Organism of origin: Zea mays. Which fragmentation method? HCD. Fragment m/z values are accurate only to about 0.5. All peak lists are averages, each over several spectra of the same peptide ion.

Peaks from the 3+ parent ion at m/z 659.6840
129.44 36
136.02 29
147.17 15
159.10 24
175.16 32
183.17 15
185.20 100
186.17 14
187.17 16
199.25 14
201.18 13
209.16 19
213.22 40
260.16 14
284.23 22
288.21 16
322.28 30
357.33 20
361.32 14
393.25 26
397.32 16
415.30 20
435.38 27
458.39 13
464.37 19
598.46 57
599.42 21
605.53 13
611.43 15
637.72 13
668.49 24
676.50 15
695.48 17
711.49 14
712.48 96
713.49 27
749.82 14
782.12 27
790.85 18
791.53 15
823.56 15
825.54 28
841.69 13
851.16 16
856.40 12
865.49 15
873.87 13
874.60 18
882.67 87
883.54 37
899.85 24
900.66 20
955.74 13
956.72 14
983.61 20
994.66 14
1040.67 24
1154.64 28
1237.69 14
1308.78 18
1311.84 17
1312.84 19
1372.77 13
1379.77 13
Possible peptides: {"IVAIHAAM[+15.9949]GGGTGLNYFLR": "99%"}
Formula: C89H141N25O24S
Explained intensity: 57%
Residues whose order the peaks leave open: I1-V2, H5-A6
Peak labels: 175.16 -> y1 +R | 288.21 -> y2 +L | 435.38 -> y3 +F | 598.46 -> y4 +Y | 712.48 -> y5 +N | 825.54 -> y6 +L | 882.67 -> y7 +G | 983.61 -> y8 +T | 1040.67 -> y9 +G | 1154.64 -> y11 +GG | 1372.77 -> y13 +AM[+15.9949] | 790.85 -> y15^2 +HA | 213.22 -> b2 +IV | 284.23 -> b3 +A | 397.32 -> b4 +I | 605.53 -> b6 +HA | 676.50 -> b7 +A | 823.56 -> b8 +M[+15.9949] | 994.66 -> b11 +GGG | 1379.77 -> b15 | 865.49 -> y7-17 | 782.12 -> y15-18^2 | 185.20 -> a2 | 136.02 -> immonium Y | 599.42 -> y4 iso1 | 713.49 -> y5 iso1 | 883.54 -> y7 iso1